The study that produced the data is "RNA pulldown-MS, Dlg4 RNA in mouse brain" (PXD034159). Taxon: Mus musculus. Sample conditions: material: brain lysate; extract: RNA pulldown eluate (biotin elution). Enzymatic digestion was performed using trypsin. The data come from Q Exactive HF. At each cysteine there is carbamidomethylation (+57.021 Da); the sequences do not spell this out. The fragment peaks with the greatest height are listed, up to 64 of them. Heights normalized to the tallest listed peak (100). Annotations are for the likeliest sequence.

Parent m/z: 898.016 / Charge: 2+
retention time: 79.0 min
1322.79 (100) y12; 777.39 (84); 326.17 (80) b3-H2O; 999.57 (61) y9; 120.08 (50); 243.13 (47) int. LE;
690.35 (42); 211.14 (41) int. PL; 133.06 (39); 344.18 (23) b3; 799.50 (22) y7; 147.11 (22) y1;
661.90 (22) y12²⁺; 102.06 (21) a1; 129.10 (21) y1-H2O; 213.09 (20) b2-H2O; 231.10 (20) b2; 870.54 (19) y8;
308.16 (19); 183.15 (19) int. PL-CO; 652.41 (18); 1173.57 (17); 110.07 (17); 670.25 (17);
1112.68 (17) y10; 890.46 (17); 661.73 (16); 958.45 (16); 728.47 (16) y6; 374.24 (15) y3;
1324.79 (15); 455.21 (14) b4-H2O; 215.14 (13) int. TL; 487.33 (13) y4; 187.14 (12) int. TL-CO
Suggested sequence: ETLEPLIQ(+0.98)AAQLLQVK (99%)
Chemical formula: C81H139N19O26; Matched intensity: 64%; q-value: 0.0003; From protein: Unconventional myosin-Va (Myo5a, Q99104)